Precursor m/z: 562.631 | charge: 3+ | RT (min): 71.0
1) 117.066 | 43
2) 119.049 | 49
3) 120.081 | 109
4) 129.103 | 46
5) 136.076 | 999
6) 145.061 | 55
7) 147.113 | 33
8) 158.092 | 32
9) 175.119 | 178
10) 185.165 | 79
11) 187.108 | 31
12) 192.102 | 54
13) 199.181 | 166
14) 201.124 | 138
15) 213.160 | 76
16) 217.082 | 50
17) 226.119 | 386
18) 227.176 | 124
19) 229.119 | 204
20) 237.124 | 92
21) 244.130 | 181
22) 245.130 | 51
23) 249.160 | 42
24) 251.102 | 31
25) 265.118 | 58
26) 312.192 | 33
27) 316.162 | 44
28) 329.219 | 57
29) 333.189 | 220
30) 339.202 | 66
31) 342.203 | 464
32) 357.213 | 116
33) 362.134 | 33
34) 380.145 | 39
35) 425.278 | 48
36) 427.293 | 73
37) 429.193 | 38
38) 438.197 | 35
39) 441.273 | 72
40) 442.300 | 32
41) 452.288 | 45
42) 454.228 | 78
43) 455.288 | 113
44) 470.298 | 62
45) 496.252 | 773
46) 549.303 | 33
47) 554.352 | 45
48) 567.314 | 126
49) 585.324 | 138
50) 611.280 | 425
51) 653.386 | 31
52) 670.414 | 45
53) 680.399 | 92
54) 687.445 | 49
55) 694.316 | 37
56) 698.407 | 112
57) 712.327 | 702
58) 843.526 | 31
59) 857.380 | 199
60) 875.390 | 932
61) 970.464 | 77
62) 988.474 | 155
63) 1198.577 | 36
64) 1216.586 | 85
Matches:
#1 GSVLLDLIYTDYGTR, 99%
Modified residues: none; Molecular formula: C76H120N18O25; Theoretical neutral mass: 1684.8672 Da; Share of listed intensity explained: 91%; Bond coverage: 12 of 14; Protein: Nucleotidyltransferase (GPY51_03665, A0A6L9JG28); Protein positions: 115-129; Species: Photorhabdus laumondii; Precursor neutral mass: 1684.871 Da
Annotation:
| m/z | ion |
|---|---|
| 136.076 | immonium Y |
| 875.390 | y7 |
| 496.252 | y4 |
| 712.327 | y6 |
| 342.203 | int. LLD |
| 611.280 | y5 |
| 226.119 | b3-H2O |
| 333.189 | y3 |
| 229.119 | int. LD |
| 857.380 | y7-H2O |
| 244.130 | b3 |
| 175.119 | y1 |
| 199.181 | int. LL-CO |
| 988.474 | y8 |
| 585.324 | b6 |
| 201.124 | int. LD-CO |
| 567.314 | b6-H2O |
| 227.176 | int. LL |
| 357.213 | b4 |
| 455.288 | int. LLDL |
| 698.407 | b7 |
| 237.124 | int. YT-CO |
| 680.399 | b7-H2O |
| 1216.586 | y10 |
| 185.165 | int. VL-CO |
| 970.464 | y8-H2O |
| 213.160 | int. VL |
| 441.273 | int. VLLD |
| 339.202 | b4-H2O |
| 470.298 | b5 |
| 265.118 | int. YT |
| 329.219 | a4 |
| 145.061 | b2 |
| 245.130 | b3 isotope |
| 217.082 | int. TD |
| 452.288 | b5-H2O |
| 670.414 | a7 |
| 316.162 | y3-NH3 |
| 117.066 | a2 |
| 380.145 | int. YTD |
| 429.193 | y7-H2O++ |
| 694.316 | y6-H2O |
| 1198.577 | y10-H2O |
| 438.197 | y7++ |
| 362.134 | int. YTD-H2O |
| 442.300 | a5 |
| 158.092 | y1-NH3 |
| 187.108 | int. SV |

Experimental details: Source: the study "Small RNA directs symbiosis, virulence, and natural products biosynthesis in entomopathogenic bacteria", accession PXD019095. Sample from Photorhabdus laumondii. Proteins were proteolysed with trypsin. Note that the instrument was Q Exactive.